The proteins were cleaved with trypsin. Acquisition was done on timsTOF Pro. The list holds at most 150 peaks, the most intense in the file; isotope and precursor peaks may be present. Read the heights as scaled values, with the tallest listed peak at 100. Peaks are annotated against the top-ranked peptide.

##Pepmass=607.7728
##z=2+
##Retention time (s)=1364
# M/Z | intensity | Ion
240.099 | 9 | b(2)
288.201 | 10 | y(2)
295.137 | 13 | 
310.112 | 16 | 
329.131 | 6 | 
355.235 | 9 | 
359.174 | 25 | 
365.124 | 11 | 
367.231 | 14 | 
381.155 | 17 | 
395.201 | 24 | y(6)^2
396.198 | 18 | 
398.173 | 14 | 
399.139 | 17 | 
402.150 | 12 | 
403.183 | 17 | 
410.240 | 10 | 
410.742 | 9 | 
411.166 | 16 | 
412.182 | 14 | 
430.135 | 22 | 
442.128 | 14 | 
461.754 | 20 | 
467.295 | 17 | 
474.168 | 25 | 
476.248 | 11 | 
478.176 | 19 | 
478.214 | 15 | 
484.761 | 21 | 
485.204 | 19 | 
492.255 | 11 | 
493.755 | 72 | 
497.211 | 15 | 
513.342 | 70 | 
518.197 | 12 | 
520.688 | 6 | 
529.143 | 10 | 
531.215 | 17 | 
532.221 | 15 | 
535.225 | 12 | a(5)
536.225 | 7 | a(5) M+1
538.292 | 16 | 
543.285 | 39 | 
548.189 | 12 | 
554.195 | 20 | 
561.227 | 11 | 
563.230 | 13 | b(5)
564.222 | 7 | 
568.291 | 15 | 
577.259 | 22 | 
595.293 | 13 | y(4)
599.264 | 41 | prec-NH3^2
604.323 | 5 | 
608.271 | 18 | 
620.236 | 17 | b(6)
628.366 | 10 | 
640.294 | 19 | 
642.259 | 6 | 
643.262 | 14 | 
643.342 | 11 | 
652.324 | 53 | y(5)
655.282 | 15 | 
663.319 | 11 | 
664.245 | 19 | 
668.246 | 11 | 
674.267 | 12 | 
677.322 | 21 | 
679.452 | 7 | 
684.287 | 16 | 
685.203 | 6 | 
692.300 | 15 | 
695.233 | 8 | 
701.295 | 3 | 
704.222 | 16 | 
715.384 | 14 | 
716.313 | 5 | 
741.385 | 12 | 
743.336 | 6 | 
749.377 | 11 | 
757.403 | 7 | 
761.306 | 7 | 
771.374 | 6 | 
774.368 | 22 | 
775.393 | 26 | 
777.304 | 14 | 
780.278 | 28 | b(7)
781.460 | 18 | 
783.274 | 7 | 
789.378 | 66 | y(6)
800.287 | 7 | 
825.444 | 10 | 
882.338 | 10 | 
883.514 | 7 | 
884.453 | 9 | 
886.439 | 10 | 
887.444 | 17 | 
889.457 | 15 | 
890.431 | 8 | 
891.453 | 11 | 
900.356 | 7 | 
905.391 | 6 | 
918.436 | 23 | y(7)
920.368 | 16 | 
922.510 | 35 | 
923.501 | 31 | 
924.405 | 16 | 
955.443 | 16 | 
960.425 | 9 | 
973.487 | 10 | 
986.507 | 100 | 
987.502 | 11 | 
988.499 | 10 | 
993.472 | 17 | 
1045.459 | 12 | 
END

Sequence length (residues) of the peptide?
Peptide length = 10 residues.

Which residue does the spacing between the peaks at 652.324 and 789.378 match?
The step is 137.054; histidine (H) has residue mass 137.059 and matches it.

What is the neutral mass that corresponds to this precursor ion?
Mass (neutral) 1213.531 Da, computed as (m/z − 1.00728) × 2.

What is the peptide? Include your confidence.
(pyro)-QQGEHGC(cam)FIR
Estimated confidence: confident, 99%
Next best: none

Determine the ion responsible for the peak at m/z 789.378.
At m/z 789.378 the ion is y(6), which denotes the last 6 residues (HGCFIR), charge 1+.

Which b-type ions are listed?
b2, b5, b6 and b7.

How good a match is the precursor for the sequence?
Computed m/z 607.7722, giving +1.0 ppm error.

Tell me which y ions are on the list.
y2, y4, y5, y6 and y7.